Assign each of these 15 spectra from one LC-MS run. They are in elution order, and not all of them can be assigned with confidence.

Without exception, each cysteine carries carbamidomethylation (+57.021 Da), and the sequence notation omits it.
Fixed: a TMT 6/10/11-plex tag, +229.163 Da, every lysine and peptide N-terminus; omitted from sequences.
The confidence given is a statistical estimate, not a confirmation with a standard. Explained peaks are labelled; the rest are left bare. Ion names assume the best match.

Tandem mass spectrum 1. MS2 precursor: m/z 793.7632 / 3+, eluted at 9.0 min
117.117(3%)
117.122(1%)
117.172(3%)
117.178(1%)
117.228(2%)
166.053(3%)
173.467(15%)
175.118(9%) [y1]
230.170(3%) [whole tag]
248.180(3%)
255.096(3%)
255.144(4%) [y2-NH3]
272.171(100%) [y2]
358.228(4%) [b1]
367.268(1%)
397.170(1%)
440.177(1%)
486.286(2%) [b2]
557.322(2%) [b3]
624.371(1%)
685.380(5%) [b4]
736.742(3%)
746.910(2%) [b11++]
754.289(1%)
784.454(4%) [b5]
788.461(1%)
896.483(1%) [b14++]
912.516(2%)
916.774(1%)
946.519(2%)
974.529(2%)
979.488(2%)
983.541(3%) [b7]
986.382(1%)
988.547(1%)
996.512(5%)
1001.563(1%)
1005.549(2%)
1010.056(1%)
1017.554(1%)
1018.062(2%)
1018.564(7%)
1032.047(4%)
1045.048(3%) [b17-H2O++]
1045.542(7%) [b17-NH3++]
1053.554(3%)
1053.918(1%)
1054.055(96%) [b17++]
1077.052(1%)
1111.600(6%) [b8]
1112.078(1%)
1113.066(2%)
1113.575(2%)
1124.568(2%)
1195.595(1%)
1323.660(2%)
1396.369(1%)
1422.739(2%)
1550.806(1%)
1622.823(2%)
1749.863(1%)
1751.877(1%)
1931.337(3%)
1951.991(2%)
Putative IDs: {"QQAQVQAQPQRPTTVTDPR isolated at M+1": "99%"}

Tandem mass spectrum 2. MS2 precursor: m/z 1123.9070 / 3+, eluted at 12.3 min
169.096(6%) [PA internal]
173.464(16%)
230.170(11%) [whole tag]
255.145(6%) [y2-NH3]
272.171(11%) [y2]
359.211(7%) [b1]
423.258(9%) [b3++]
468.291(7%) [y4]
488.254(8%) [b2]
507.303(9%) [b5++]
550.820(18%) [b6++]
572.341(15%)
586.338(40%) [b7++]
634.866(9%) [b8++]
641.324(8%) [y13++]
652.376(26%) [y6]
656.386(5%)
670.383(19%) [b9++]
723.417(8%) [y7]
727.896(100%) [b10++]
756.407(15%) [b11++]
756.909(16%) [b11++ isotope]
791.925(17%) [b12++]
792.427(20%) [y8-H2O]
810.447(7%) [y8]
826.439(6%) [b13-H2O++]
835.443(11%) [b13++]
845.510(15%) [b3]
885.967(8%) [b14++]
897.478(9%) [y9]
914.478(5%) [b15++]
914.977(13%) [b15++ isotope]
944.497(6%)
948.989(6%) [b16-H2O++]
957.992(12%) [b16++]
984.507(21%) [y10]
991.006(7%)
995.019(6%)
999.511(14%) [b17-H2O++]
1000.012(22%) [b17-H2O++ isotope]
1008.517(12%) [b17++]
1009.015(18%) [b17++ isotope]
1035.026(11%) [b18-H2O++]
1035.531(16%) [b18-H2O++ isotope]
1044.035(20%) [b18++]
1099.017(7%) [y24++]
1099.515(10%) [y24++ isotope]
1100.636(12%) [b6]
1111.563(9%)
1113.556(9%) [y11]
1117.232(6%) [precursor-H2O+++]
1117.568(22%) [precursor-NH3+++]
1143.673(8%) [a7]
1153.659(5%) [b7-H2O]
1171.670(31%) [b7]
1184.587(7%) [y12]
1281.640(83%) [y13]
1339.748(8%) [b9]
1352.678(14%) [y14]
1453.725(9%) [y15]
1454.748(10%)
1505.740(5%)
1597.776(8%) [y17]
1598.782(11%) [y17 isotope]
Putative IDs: {"EEKPASAPAN(deam)GASTGSTAPAESSSAPSPVPR isolated at M+2": "90%"}

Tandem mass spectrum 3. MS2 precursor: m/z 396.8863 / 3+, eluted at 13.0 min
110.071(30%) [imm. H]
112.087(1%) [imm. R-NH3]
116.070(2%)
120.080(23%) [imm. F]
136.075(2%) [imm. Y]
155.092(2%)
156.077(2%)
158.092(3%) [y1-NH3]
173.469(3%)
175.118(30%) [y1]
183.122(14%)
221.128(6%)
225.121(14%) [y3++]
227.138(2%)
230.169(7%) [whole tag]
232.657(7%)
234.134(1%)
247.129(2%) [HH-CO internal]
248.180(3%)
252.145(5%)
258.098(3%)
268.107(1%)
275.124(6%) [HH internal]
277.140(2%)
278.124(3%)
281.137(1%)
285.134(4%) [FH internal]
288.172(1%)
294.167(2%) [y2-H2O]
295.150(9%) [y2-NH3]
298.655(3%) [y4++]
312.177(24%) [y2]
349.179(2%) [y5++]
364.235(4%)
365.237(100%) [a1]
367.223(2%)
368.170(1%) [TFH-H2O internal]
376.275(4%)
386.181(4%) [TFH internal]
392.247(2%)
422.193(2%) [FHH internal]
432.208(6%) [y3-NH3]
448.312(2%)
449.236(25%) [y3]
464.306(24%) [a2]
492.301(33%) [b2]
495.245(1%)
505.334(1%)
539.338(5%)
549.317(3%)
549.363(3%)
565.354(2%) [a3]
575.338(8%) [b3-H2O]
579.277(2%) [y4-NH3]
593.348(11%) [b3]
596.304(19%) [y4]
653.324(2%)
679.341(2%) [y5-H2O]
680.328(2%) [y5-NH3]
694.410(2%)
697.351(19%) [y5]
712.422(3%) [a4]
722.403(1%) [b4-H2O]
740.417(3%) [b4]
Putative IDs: {"YVTFHHR": "98%"}

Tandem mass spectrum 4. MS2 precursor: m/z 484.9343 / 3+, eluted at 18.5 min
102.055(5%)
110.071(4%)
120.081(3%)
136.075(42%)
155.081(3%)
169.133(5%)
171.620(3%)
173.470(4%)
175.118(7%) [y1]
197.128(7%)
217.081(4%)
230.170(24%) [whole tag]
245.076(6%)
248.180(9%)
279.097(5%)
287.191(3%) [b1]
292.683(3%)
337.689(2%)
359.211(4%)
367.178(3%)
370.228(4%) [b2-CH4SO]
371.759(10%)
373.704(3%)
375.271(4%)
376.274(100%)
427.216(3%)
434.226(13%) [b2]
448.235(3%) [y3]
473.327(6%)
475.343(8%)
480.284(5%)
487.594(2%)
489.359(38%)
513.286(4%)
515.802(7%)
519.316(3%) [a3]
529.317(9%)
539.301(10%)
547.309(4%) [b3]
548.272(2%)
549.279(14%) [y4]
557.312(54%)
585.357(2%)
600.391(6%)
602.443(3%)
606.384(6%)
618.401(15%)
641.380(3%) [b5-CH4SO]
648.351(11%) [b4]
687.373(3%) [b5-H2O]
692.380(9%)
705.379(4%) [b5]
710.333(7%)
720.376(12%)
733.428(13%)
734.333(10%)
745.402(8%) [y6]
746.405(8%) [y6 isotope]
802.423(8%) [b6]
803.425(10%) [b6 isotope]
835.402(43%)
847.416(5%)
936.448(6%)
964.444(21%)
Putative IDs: {"GM(ox)LTGPVTCLR isolated at M+3": "90%"}

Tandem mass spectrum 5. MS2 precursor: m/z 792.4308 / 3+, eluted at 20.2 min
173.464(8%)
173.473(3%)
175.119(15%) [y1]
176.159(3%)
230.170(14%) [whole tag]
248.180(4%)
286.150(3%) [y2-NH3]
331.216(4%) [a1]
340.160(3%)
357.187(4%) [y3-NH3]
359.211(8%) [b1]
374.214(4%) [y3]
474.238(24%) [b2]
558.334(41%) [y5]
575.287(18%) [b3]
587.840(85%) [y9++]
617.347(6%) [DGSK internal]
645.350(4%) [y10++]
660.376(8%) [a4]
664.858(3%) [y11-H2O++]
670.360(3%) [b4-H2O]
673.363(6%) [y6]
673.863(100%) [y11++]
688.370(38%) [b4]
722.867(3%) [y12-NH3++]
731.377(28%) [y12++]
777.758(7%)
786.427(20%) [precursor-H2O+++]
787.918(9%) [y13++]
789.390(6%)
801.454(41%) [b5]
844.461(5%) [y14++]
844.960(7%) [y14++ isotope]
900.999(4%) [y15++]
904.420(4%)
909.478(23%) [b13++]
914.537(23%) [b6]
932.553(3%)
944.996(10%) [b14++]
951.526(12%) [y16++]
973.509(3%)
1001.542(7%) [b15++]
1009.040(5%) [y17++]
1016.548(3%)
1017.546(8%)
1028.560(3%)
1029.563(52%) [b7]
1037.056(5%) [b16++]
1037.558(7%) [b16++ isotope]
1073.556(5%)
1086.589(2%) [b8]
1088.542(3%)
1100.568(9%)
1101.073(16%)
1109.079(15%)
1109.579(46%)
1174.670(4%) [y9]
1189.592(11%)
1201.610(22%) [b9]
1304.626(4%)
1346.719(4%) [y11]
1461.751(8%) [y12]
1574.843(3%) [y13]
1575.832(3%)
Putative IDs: {"EDTIILN(deam)GDGSKDAIAQR": "99%"}

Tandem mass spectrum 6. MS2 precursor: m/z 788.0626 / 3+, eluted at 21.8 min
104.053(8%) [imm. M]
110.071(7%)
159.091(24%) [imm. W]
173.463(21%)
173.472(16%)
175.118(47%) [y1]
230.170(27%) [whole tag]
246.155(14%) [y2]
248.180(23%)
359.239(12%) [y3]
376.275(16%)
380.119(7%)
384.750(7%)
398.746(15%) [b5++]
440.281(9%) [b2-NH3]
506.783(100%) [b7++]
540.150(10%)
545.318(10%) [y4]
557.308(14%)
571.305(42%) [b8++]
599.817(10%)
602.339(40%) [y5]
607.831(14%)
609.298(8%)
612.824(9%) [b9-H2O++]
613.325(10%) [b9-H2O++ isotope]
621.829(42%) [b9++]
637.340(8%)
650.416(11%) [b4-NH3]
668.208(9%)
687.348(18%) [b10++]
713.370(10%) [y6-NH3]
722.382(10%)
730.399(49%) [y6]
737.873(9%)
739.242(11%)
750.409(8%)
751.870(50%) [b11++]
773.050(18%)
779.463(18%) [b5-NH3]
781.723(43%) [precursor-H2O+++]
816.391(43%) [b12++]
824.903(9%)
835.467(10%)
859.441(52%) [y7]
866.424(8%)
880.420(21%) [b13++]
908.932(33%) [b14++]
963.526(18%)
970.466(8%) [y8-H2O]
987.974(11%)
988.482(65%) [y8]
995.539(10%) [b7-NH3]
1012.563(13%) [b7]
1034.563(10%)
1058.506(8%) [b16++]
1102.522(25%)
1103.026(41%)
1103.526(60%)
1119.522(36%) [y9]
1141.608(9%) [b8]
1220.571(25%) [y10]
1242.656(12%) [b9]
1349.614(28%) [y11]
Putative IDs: {"ARPLETDETMEEQGWLAR isolated at M+1": "99%"}

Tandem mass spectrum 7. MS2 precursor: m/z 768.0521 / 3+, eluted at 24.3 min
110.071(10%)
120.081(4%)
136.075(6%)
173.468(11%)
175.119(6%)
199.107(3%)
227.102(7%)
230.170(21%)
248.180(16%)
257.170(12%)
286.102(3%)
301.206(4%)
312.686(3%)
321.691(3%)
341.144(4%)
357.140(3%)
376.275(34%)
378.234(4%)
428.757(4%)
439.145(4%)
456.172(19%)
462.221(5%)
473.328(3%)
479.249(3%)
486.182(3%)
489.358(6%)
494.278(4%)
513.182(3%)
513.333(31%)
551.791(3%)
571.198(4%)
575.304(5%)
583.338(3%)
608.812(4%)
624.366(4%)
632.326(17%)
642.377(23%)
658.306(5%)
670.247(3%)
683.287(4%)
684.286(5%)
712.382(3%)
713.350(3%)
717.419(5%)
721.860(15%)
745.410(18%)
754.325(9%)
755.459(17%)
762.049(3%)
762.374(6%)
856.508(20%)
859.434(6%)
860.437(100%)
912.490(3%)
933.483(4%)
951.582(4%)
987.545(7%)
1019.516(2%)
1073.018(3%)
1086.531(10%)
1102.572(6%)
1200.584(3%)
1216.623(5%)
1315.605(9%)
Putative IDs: no peptide assigned

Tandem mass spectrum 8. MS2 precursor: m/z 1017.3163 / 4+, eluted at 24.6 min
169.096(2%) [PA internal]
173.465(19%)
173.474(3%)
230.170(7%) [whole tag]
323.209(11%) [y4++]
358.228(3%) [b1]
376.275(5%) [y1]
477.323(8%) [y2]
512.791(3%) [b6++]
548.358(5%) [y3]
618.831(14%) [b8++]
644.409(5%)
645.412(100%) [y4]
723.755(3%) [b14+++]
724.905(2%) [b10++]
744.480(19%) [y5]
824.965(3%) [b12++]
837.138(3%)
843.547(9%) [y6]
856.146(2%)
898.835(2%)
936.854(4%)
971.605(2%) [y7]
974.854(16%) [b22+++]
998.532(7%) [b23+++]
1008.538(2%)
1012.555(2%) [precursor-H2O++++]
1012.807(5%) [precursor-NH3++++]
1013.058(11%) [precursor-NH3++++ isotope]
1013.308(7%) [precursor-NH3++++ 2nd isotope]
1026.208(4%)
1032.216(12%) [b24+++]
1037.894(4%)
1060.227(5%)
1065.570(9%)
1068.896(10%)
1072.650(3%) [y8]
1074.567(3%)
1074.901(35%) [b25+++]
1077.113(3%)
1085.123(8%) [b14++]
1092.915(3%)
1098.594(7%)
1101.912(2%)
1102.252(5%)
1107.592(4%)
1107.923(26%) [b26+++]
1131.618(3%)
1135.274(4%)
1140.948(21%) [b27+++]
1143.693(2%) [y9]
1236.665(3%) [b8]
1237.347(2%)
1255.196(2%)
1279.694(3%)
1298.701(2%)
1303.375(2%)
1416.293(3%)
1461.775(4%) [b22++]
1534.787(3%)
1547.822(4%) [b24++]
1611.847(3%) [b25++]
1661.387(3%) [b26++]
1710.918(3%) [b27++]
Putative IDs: {"QAYLYRPDVISLYKPNQGGANDATQVVPATK isolated at M+1": "99%"}

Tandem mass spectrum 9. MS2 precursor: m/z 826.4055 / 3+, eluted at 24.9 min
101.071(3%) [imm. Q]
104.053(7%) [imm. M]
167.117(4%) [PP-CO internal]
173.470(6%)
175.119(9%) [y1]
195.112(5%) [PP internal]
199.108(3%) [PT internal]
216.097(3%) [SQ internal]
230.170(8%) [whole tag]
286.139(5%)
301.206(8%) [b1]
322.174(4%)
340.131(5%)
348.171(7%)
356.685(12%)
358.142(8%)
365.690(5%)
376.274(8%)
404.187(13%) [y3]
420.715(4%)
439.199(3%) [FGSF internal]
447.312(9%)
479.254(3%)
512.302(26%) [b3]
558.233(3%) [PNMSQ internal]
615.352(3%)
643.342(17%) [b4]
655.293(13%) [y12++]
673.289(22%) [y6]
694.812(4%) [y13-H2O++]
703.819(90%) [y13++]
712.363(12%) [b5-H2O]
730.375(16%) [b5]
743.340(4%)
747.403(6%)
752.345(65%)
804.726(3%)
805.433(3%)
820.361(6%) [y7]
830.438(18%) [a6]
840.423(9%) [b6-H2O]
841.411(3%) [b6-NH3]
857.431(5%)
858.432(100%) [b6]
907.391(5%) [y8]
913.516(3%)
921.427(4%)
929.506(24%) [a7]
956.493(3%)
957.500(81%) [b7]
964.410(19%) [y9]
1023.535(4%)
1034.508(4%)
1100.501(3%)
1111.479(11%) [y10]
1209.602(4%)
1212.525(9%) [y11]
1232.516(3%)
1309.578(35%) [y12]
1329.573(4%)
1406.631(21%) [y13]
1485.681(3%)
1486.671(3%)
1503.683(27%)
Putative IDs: {"APNMSQVP(ox)PPTFGSFPGDNDR isolated at M+1": "90%"}

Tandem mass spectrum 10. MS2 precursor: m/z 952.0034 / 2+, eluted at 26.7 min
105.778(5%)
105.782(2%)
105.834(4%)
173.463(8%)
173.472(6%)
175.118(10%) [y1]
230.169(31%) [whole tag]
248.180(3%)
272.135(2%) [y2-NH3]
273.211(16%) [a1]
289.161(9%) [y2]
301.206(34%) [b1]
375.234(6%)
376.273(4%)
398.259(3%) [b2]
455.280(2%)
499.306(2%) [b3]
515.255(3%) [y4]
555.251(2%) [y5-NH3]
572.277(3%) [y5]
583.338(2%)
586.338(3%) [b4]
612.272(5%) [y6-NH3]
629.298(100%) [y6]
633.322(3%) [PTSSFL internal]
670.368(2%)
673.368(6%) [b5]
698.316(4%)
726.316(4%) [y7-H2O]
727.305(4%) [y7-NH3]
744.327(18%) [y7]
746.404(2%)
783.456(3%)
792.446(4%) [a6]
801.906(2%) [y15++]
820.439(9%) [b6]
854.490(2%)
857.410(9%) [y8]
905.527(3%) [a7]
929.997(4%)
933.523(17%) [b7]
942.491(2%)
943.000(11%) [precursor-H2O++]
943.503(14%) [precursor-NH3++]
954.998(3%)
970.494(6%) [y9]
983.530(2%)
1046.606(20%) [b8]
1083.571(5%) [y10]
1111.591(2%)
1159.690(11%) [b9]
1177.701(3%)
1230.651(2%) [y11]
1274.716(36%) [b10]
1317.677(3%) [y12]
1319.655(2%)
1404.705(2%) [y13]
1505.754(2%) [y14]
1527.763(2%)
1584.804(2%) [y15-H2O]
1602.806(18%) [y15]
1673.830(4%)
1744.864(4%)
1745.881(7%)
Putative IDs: {"APTSSFLILN(deam)GGPENR": "99%"}

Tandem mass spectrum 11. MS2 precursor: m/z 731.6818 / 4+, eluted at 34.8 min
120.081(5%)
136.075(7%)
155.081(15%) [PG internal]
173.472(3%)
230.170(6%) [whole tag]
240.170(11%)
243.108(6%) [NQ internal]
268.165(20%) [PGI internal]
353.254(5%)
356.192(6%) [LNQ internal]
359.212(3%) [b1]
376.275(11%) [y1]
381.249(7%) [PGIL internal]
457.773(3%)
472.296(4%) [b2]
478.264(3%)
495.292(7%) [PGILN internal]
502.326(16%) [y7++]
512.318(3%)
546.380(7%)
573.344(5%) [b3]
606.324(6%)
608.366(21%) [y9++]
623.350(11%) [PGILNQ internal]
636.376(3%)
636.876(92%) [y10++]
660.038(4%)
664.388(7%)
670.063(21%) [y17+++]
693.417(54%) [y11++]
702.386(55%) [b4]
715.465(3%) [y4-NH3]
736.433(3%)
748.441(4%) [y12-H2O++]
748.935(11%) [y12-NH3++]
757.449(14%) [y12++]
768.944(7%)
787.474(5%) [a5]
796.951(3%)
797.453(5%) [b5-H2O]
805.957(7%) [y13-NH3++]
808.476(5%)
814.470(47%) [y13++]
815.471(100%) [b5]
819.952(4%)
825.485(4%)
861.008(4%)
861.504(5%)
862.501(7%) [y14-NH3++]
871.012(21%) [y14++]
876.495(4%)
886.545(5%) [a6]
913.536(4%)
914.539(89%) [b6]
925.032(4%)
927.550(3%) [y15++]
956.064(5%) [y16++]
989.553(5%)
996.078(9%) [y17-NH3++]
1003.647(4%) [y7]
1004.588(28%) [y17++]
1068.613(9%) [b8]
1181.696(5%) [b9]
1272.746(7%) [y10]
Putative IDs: {"ELTELVPGILNQLGPDSLASLRK isolated at M+2": "99%"}

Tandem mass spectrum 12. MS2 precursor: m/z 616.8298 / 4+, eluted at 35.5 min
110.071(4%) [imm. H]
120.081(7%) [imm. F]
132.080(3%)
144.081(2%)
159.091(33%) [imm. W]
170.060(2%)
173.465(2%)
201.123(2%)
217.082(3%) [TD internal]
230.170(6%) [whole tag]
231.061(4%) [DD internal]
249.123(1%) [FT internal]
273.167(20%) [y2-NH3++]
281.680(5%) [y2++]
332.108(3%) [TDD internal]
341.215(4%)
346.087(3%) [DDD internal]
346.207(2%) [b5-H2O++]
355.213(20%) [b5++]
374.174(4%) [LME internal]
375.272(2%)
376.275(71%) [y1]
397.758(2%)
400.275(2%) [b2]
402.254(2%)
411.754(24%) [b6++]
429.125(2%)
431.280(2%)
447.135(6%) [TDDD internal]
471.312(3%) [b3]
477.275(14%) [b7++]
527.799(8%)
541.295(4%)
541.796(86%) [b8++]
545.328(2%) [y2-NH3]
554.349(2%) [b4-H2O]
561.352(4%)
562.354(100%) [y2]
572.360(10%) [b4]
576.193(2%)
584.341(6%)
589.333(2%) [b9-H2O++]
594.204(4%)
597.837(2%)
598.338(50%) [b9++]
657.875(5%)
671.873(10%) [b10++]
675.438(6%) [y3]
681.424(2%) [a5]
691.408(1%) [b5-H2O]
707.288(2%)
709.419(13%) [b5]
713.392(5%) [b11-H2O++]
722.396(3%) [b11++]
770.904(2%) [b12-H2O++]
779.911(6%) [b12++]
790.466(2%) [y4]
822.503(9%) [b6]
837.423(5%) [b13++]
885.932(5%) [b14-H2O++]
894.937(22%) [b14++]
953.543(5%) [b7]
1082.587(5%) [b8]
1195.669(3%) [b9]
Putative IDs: {"AVATHLMELFTDDDLWK isolated at M+1": "99%"}

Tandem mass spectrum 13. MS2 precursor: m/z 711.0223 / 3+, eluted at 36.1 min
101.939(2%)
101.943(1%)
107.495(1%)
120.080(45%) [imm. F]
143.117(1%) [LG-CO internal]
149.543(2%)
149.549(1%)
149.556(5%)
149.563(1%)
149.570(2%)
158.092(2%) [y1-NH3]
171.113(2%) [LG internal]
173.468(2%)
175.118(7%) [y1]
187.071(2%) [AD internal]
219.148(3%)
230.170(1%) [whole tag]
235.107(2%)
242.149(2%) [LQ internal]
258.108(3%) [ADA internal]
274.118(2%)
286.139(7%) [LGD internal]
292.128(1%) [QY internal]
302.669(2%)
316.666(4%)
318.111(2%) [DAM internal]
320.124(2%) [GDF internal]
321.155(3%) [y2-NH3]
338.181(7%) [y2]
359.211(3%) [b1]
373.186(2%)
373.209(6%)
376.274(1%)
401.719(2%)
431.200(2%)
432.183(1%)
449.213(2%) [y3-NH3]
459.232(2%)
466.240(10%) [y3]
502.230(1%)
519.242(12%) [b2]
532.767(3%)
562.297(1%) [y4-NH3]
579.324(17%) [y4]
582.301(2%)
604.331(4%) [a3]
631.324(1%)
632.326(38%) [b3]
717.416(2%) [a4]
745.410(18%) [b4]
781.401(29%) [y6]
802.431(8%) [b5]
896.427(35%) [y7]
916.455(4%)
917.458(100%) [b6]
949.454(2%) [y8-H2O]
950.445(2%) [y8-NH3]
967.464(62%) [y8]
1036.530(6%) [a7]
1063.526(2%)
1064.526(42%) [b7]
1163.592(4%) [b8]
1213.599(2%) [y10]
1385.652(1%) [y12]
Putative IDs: {"ECLLGDFVADAMLQYR isolated at M+1": "99%"}

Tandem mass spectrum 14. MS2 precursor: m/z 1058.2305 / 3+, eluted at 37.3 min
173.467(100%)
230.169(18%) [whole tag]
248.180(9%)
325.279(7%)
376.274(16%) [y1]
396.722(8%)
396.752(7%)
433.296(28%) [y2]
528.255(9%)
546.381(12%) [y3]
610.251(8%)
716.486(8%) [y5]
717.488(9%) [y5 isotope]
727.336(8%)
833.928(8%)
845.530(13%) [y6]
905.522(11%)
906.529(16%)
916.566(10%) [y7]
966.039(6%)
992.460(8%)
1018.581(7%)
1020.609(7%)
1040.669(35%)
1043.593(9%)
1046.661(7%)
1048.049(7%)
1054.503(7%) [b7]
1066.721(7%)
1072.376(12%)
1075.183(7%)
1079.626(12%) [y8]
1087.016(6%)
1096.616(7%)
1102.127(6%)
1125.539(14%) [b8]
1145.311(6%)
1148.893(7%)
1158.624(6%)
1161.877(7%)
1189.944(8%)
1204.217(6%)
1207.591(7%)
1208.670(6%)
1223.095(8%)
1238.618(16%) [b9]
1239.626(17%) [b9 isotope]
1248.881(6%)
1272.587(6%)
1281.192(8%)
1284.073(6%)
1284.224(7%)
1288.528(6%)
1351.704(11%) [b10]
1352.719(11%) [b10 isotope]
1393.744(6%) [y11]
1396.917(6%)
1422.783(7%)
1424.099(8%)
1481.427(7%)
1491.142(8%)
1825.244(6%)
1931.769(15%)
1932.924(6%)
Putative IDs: {"GEFYQEAAILQNAINEAYAEGLIGK isolated at M+2": "95%"}

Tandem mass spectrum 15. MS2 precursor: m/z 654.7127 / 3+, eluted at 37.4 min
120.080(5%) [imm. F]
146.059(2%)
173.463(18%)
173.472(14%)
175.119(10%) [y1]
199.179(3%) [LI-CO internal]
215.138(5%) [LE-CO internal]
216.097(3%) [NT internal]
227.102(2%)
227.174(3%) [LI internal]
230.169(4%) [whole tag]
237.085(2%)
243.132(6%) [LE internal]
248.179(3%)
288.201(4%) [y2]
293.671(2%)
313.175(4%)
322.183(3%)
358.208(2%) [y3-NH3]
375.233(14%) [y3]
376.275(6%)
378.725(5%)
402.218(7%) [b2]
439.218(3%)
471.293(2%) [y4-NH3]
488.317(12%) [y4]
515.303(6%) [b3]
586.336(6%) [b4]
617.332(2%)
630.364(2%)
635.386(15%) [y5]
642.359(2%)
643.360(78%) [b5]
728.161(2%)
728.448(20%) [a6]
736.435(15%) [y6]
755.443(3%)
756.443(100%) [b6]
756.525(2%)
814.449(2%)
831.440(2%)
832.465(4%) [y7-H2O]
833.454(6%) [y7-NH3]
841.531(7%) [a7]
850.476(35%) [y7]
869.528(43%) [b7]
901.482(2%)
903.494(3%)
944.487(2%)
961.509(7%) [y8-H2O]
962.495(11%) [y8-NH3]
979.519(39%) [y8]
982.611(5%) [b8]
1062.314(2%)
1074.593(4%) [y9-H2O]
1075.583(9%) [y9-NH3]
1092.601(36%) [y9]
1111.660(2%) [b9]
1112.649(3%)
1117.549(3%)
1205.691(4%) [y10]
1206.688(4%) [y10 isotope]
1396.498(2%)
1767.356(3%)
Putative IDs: {"GDIAGLILENTFLSIR isolated at M+1": "99%"}

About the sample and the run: In terms of species, the sample is from Thermochaetoides thermophila. The sample: strain: CGMCC 3.17990; material: mycelium; medium: CCM medium; time: 3 days growth; temperature: 30, 50 and 55 °C mixed in one TMT set; fraction: 5. Digestion: trypsin. Acquisition: HCD on Q Exactive Plus.